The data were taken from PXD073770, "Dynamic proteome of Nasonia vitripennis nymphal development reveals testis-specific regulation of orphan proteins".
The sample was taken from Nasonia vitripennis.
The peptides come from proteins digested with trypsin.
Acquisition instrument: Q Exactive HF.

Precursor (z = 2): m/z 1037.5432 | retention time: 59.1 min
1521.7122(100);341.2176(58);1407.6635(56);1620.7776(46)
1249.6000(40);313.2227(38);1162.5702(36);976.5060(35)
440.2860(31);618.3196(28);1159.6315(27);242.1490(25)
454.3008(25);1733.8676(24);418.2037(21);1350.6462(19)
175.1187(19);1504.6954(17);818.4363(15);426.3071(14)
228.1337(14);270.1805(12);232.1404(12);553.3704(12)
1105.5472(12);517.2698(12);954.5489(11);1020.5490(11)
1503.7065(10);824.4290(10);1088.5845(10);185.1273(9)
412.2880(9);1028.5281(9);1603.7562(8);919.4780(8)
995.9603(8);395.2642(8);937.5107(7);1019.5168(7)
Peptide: IAGVLVNGTSGEGTSLTVNER
Assignment confidence: secure, 99%
PTMs: none; Matched intensity: 83%; Bonds covered: 17 of 20; Protein match: N-acetylneuraminate lyase (A0A7M7IZJ8); Position in protein: 44-64; Measured neutral mass: 2073.072 Da; Order not fixed by the main ion series: I1-A2, S15-L16, N19-E20
Peak assignments:
175.12: y1 +R
418.20: y3 +NE
517.27: y4 +V
618.32: y5 +T
818.44: y7 +SL
919.48: y8 +T
976.51: y9 +G
1105.55: y10 +E
1162.57: y11 +G
1249.60: y12 +S
1350.65: y13 +T
1407.66: y14 +G
1521.71: y15 +N
1620.78: y16 +V
1733.87: y17 +L
185.13: b2 +IA
242.15: b3 +G
341.22: b4 +V
454.30: b5 +L
553.37: b6 +V
1503.71: y15-H2O
1504.70: y15-NH3
1603.76: y16-NH3
313.22: a4
426.31: a5
1028.53: precursor-H2O^2+
228.13: int(AGV)
270.18: int(GVL)